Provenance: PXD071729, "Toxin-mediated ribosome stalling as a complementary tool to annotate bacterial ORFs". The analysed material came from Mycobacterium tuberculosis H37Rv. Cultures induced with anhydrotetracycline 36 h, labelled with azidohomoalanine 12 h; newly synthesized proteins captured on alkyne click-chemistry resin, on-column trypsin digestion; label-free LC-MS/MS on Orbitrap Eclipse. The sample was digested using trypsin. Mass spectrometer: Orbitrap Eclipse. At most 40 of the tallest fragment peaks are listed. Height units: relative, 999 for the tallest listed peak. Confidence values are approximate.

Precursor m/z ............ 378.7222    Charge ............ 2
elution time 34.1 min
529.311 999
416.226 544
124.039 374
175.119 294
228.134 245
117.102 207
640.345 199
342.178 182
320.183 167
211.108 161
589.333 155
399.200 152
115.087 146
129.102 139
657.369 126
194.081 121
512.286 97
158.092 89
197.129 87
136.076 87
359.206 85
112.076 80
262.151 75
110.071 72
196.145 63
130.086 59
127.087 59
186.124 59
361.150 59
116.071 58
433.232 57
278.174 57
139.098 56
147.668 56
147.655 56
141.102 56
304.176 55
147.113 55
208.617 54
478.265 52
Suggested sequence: VQLGPSR (confidence 99%)
Elemental formula: C32H57N11O10; Monoisotopic mass: 755.4290 Da; Mass error: +1.1 ppm; Bonds covered: 6 of 6; Protein match: Conserved protein (Rv1056, O53404); Protein positions: 70-76; Taxon: Mycobacterium tuberculosis; Neutral mass: 755.430 Da; Residues the ladder does not order: none
Marked peaks:
y_5 529.311
y_4 416.226
y_1 175.119
b_2 228.134
y_6-17 640.345
y_3-17 342.178
y_6-18^2+ 320.183
b_2-17 211.108
y_4-17 399.200
y_6 657.369
y_5-17 512.286
y_1-17 158.092
y_3 359.206
y_2 262.151
y_4^2+ 208.617
b_5-17 478.265